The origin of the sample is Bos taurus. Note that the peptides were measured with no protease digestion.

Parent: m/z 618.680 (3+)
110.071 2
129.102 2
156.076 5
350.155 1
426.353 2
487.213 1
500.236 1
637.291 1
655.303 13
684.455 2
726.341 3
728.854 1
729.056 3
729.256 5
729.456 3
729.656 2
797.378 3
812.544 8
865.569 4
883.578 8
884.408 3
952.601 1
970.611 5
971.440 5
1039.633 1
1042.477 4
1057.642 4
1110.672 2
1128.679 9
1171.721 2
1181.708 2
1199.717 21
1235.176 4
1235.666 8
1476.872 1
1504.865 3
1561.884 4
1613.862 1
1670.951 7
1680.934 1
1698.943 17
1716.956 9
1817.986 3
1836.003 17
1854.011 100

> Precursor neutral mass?
Take the m/z, subtract 1.00728, multiply what remains by 3, and you get 1853.018 Da.

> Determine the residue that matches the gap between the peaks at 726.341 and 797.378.
The gap equals 71.037 and corresponds to alanine (A), which has a residue mass of 71.037.

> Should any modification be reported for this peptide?
No reportable modification.

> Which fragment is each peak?
y1 +H: 156.076
y3 +GH: 350.155
y4 +H: 487.213
y6 +PA: 655.303
y7 +A: 726.341
y8 +A: 797.378
y9 +S: 884.408
y10 +S: 971.440
y11 +A: 1042.477
b6: 684.455
b7 +K: 812.544
b8 +A: 883.578
b9 +S: 970.611
b10 +S: 1057.642
b11 +A: 1128.679
b12 +A: 1199.717
b15 +PAH: 1504.865
b16 +G: 1561.884
b17 +H: 1698.943
b8-18: 865.569
b9-18: 952.601
b10-18: 1039.633
b11-18: 1110.672
b12-18: 1181.708
b17-18: 1680.934
a12: 1171.721
a15: 1476.872
a17: 1670.951
parent: 1854.011
int(PAHGH): 500.236
imm(H): 110.071

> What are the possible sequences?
{"KRSKALKASSAAPAHGHH": "99%"}

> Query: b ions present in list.
b6, b7, b8, b9, b10, b11, b12, b15, b16 and b17.

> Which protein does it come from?
ATP synthase F(0) complex subunit j, mitochondrial (ATP5MJ, P14790), residues 43 to 60.

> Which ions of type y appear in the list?
y1, y3, y4, y6, y7, y8, y9, y10 and y11.

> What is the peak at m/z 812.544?
At m/z 812.544: b7, corresponding to the first 7 residues (KRSKALK), charge 1+.